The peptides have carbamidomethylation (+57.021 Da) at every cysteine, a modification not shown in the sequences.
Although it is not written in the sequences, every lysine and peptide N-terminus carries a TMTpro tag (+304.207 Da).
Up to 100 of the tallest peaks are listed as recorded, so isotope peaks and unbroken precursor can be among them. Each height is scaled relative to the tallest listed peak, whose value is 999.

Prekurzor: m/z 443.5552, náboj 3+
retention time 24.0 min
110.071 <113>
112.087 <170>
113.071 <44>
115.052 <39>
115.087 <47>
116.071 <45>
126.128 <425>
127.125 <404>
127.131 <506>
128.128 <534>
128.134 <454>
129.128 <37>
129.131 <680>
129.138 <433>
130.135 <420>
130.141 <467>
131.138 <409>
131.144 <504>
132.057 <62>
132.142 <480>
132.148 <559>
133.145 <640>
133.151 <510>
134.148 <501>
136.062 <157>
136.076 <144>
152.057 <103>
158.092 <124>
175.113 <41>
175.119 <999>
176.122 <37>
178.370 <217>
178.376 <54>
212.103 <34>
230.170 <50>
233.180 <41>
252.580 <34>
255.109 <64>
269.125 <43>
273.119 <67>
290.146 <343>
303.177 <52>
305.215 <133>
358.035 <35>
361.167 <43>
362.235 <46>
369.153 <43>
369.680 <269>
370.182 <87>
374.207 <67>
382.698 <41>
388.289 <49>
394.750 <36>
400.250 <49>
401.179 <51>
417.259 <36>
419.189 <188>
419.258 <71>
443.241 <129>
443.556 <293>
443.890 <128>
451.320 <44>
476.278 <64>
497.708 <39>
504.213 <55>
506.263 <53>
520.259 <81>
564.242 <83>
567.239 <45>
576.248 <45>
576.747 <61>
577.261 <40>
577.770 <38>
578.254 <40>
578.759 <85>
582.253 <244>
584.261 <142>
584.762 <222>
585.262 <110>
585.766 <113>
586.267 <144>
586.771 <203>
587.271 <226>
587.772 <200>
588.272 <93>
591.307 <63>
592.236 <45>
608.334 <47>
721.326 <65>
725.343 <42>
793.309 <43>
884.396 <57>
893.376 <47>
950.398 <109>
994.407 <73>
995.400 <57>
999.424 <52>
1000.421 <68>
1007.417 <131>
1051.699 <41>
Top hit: GGGDRYEDR [0.99]
Modifications: only the fixed ones | Elemental formula: C48[13C]7H86N16[15N]2O20 | Theoretical neutral mass: 1327.6441 Da | Source protein: Eukaryotic translation initiation factor 4B (Eif4b, Q8BGD9) | Residues: 293-301
Identified fragments:
imm. R-NH3	112.087
tag reporter	126.128
tag reporter	127.125
tag reporter	127.131
tag reporter	128.128
tag reporter	128.134
tag reporter	129.128
tag reporter	129.131
tag reporter	129.138
tag reporter	130.135
tag reporter	130.141
tag reporter	131.138
tag reporter	131.144
tag reporter	132.142
tag reporter	132.148
tag reporter	133.145
tag reporter	133.151
tag reporter	134.148
imm. Y	136.076
y1-NH3+	158.092
y1+	175.119
y1+ 13C	176.122
y2-NH3+	273.119
y2+	290.146
intact tag	305.215
y5-NH3++	361.167
b1+	362.235
y5++	369.680
y5++ 13C	370.182
b5++	374.207
y3-H2O+	401.179
y3+	419.189
b2+	419.258
precursor+++	443.556
precursor+++ 13C	443.890
b3+	476.278
b7++	520.259
y4-H2O+	564.242
b8++	577.770
y4+	582.253
b4+	591.307
y5-NH3+	721.326
y7-NH3+	893.376
y8-NH3+	950.398

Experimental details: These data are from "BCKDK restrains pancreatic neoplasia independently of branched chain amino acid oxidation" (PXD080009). Source organism: Mus musculus. Proteolysis was carried out with trypsin. Run on Orbitrap Fusion Lumos, fragmented with HCD.